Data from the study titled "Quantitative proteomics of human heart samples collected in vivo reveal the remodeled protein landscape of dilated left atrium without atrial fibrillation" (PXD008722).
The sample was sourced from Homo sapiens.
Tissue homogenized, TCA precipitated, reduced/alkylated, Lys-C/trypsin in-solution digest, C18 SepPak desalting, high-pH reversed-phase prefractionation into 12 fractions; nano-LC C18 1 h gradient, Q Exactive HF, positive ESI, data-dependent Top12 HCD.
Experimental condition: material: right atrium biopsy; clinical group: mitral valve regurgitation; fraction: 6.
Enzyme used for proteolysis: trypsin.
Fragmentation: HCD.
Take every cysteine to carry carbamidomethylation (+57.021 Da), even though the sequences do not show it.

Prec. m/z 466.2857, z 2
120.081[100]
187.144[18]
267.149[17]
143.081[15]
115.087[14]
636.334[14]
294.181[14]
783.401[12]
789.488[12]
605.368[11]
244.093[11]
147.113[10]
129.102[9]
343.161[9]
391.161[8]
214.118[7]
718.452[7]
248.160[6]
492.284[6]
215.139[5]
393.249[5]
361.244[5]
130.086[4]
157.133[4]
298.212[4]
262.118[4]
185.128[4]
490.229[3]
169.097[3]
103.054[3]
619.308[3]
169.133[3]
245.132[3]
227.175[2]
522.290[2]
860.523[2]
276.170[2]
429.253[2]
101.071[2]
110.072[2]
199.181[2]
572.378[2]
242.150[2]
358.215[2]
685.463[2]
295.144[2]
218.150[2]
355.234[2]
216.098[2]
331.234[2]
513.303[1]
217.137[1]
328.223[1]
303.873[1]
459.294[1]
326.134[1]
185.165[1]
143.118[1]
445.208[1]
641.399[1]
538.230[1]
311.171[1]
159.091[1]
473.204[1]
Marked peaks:
- y1+, 147.113
- y2+, 248.160
- y3+, 361.244
- y4+, 492.284
- y5+, 605.368
- y6+, 718.452
- y7+, 789.488
- y8+, 860.523
- b2+, 143.081
- b3+, 214.118
- y1-H2O+, 129.102
- y1-NH3+, 130.086
- y5-H2O++, 294.181
- a2+, 115.087
- int(ALL), 298.212
- int(LLM), 358.215
- int(ALLM), 429.253
Possible peptides:
1. AAALLMLTK (prob. 0.99)
Calculated mass: 930.5572 Da | Mass error: -0.4 ppm | Matched intensity: 32% | Cleavages seen: 8 of 8 | Source protein: Cyclin-D1-binding protein 1 (CCNDBP1, O95273) | Organism: Homo sapiens | Precursor neutral mass: 930.557 Da | Residues the ladder does not order: none
Likely also present: FFNEVFK, charge 2, m/z 465.74; its peaks: b2+ 295.144, y3+ 393.249, y4+ 522.290, b4+ 538.230, y5+ 636.334, y6+ 783.401